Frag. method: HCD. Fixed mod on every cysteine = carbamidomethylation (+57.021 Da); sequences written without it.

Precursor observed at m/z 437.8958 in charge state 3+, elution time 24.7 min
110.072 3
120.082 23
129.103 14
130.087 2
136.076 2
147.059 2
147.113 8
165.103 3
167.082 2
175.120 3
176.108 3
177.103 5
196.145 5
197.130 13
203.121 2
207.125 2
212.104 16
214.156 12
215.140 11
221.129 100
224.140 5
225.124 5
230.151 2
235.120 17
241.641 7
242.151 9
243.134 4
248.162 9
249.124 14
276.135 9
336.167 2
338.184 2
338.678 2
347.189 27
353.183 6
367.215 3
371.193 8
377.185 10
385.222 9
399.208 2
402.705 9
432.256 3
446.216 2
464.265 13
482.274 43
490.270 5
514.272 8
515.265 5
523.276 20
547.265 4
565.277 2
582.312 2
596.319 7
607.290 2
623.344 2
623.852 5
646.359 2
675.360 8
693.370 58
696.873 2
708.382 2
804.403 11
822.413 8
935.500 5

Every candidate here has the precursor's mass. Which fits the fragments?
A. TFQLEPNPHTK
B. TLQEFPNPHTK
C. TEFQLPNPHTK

The peptide is TFQLEPNPHTK (A). Ion types: b and y; matched: 13 for A, 9 for B and 8 for C.

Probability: 99%
Marked peaks:
147.113 y1
248.162 y2
385.222 y3
482.274 y4
241.641 y4++
596.319 y5
693.370 y6
347.189 y6++
822.413 y7
935.500 y8
249.124 b2
377.185 b3
490.270 b4
129.103 y1-H2O
130.087 y1-NH3
230.151 y2-H2O
464.265 y4-H2O
675.360 y6-H2O
338.184 y6-H2O++
338.678 y6-NH3++
804.403 y7-H2O
402.705 y7-H2O++
523.276 y9-H2O++
221.129 a2
207.125 internal PH-CO
212.104 internal PN
214.156 internal QL-CO
215.140 internal LE-CO
225.124 internal LE-H2O
235.120 internal PH
242.151 internal QL
243.134 internal LE
276.135 internal FQ
336.167 internal PHT
353.183 internal QLE-H2O
371.193 internal QLE
446.216 internal PNPH
547.265 internal PNPHT
110.072 imm H
120.082 imm F